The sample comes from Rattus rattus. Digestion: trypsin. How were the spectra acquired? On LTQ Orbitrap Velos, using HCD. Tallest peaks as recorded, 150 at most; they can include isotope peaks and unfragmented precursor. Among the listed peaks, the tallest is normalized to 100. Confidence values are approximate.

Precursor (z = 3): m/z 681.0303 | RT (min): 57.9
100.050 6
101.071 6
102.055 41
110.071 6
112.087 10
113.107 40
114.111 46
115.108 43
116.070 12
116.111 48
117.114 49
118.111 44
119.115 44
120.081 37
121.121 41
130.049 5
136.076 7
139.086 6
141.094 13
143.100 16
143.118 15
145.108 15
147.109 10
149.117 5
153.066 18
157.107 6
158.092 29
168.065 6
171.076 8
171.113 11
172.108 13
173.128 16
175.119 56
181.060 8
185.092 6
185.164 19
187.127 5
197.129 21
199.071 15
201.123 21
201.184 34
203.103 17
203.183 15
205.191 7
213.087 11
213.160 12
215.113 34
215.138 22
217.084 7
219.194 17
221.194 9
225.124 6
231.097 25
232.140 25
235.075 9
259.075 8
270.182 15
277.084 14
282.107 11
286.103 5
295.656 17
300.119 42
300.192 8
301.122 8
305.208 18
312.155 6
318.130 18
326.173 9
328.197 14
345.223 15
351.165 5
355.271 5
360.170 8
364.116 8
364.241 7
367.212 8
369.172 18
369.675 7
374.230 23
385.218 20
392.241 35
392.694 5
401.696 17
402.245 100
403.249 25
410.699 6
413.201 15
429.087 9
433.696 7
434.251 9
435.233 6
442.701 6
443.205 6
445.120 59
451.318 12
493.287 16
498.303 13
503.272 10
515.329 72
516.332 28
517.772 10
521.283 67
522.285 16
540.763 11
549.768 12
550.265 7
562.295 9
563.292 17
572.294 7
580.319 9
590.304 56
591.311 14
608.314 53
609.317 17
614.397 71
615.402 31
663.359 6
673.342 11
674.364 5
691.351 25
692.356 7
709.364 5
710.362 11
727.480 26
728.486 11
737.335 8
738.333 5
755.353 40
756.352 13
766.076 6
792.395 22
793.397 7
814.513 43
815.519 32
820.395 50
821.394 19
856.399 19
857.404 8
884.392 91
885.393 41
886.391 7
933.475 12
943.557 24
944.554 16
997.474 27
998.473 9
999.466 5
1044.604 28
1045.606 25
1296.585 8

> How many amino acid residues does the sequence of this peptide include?
A total of 16 residues.

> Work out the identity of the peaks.
102.06 = imm E, 112.09 = imm R-NH3, 113.11 = reporter ion, 114.11 = reporter ion, 115.11 = reporter ion, 116.11 = reporter ion, 117.11 = reporter ion, 118.11 = reporter ion, 119.12 = reporter ion, 121.12 = reporter ion, 143.12 = internal LG-CO, 157.11 = y1-H2O, 158.09 = y1-NH3, 171.11 = internal LG, 173.13 = internal SL-CO, 175.12 = y1, 185.16 = internal LV-CO, 197.13 = internal IT-H2O, 199.07 = internal ES-H2O, 201.12 = internal SL, 203.10 = internal TE-CO, 213.09 = internal TE-H2O, 213.16 = internal LV, 215.11 = y2-NH3, 215.14 = internal IT, 217.08 = internal ES, 231.10 = internal TE, 232.14 = y2, 235.08 = internal SM(+15.99), 259.08 = internal M(+15.99)E-H2O, 270.18 = internal VLG, 277.08 = internal M(+15.99)E, 300.12 = internal TES-H2O, 300.19 = internal SLV, 301.12 = internal TES-H2O M+1, 305.21 = cleaved tag, 318.13 = internal TES, 328.20 = y3-NH3, 345.22 = y3, 364.12 = internal ESM(+15.99), 364.24 = y7²⁺, 385.22 = y4-NH3, 392.24 = b1, 402.25 = y4, 403.25 = y4 M+1, 493.29 = a2, 498.30 = y5-NH3, 503.27 = b2-H2O, 515.33 = y5, 516.33 = y5 M+1, 521.28 = b2, 522.29 = b2 M+1, 580.32 = a3, 590.30 = b3-H2O, 591.31 = b3-H2O M+1, 608.31 = b3, 609.32 = b3 M+1, 614.40 = y6, 615.40 = y6 M+1, 691.35 = b4-CH4SO, 692.36 = b4-CH4SO M+1, 727.48 = y7, 728.49 = y7 M+1, 737.34 = b4-H2O, 738.33 = b4-H2O M+1, 755.35 = b4, 756.35 = b4 M+1, 814.51 = y8, 815.52 = y8 M+1, 820.40 = b5-CH4SO, 821.39 = b5-CH4SO M+1, 856.40 = a5, 857.40 = a5 M+1, 884.39 = b5, 885.39 = b5 M+1, 886.39 = b5 M+2, 933.48 = b6-CH4SO, 943.56 = y9, 944.55 = y9 M+1, 997.47 = b6, 998.47 = b6 M+1, 999.47 = b6 M+2, 1044.60 = y10, 1045.61 = y10 M+1, 1296.59 = b9-H2O

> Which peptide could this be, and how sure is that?
#1 (+304.21)-SESM(+15.99)EITESLVLGLGR, 0.99

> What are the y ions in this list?
y1, y2, y3, y4, y5, y6, y7, y8, y9 and y10.